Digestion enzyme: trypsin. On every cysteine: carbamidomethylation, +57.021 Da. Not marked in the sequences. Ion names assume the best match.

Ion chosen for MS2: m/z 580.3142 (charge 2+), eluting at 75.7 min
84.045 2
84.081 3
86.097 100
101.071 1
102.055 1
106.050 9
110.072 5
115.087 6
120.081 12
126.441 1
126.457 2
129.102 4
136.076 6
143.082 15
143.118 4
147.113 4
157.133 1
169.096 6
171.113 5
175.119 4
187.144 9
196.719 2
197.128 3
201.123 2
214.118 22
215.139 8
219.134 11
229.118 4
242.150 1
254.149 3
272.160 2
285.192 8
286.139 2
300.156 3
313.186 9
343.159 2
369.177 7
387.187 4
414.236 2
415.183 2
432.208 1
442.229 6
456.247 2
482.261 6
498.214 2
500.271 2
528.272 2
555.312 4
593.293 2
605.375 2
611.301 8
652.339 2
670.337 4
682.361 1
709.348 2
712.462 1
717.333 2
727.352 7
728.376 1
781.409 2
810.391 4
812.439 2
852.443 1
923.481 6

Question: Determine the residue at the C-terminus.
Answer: Serine, i.e. S.

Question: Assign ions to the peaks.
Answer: 106.05 y1+ +S, 219.13 y2+ +I, 143.08 b2+ +AA, 214.12 b3+ +A, 313.19 b4+ +V, 442.23 b5+ +E, 555.31 b6+ +L, 670.34 b7+ +D, 201.12 y2-H2O+, 709.35 b8-H2O+, 923.48 b10-H2O+, 115.09 a2+, 285.19 a4+, 414.24 a5+, 143.12 AV-CO internal, 171.11 AV internal, 187.14 LT-CO internal, 197.13 LT-H2O internal, 215.14 LT internal, 229.12 VE internal, 242.15 AAV internal, 254.15 GLT-H2O internal, 272.16 GLT internal, 286.14 LDG internal, 300.16 AVE internal, 387.19 DGLT internal, 415.18 ELDG internal, 84.05 immonium E-H2O, 86.10 immonium L/I, 102.06 immonium E

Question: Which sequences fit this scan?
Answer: AAAVELDGLTIS [0.99]

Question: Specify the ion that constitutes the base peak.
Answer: That peak, m/z 86.097, is immonium L/I: the immonium ion of leucine or isoleucine.

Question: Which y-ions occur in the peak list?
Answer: y1 and y2.